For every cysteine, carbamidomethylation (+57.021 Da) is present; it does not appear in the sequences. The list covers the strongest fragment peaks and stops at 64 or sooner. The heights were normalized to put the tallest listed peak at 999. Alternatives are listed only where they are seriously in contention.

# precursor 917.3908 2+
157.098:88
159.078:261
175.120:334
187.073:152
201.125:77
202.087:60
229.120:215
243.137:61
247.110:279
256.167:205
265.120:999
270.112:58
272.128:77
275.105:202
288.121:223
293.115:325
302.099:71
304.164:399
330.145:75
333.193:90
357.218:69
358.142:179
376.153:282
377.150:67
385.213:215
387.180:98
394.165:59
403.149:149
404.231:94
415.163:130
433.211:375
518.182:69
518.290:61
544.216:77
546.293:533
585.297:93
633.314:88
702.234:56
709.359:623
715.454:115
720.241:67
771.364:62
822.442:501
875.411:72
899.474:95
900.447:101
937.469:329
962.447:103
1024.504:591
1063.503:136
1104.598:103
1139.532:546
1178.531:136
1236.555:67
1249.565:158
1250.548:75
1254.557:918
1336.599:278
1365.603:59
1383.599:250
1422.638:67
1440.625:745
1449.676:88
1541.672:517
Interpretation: EYTGEDDSDLYLEER
Reliability: 99%
Chemical formula: C77H112N18O34 | Theoretical neutral mass: 1832.7588 Da | Precursor error: +4.5 ppm | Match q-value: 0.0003 | Protein: Exportin-1 (A0A8R1WJ60) | Location: 1011-1025 | Taxon: Bombyx mori | Residues the ladder does not order: E1-Y2
Matched peaks:
159.078  int TG
175.120  y1
187.073  int GE
201.125  int DL-CO
229.120  int DL
243.137  int LE
265.120  a2
270.112  int TGE-H2O
275.105  b2-H2O
288.121  int TGE
293.115  b2
302.099  int GED
304.164  y2
376.153  b3-H2O
394.165  b3
403.149  int TGED
433.211  y3
546.293  y4
709.359  y5
822.442  y6
937.469  y7
1024.504  y8
1139.532  y9
1236.555  y10-H2O
1254.557  y10
1365.603  y11-H2O
1383.599  y11
1440.625  y12
1541.672  y13

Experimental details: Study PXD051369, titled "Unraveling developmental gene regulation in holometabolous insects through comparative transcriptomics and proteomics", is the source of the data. Biological source: Bombyx mori. Digestion protease: trypsin. The spectra come from Orbitrap Exploris 480, and fragmentation was by HCD.